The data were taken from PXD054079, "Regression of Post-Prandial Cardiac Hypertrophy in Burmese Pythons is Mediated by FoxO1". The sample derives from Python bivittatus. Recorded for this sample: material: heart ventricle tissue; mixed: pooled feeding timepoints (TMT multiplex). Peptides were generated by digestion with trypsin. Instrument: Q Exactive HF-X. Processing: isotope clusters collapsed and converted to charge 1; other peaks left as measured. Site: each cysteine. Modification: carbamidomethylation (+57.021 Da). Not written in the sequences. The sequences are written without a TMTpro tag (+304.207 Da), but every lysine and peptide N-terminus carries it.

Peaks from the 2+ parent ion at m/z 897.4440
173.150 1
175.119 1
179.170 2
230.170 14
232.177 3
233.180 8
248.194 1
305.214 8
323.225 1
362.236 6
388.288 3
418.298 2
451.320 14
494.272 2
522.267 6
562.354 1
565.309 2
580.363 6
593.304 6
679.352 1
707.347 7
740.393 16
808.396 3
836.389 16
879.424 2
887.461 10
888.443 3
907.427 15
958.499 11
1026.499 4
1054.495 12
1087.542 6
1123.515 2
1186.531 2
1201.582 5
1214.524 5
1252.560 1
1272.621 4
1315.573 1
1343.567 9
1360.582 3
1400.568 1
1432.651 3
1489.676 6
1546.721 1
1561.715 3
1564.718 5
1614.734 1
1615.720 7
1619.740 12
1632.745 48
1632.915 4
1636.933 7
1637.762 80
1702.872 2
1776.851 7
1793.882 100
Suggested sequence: GCANEAFCEK (0.99)
Chemical formula: C63[13C]14H122N16[15N]4O24S2
Calculated mass: 1792.8733 Da
Bond coverage: 9 of 9
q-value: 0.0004
Protein match: Phospholipase A2 inhibitor and Ly6/PLAUR domain-containing protein-like (LOC103067723, A0A9F2WKG4)
Location: 166-175
Precursor neutral mass: 1792.873 Da
Residues the ladder does not order: none
Peak labels: whole tag = 305.214, b1 = 362.236, y1 = 451.320, a2 = 494.272, b2 = 522.267, y2-H2O = 562.354, a3 = 565.309, y2 = 580.363, b3 = 593.304, a4 = 679.352, b4 = 707.347, y3 = 740.393, a5 = 808.396, b5 = 836.389, y4 = 887.461, p-H2O++ = 888.443, b6 = 907.427, y5 = 958.499, a7 = 1026.499, b7 = 1054.495, y6 = 1087.542, a8 = 1186.531, y7 = 1201.582, b8 = 1214.524, y8 = 1272.621, a9 = 1315.573, b9 = 1343.567, y9 = 1432.651, p = 1793.882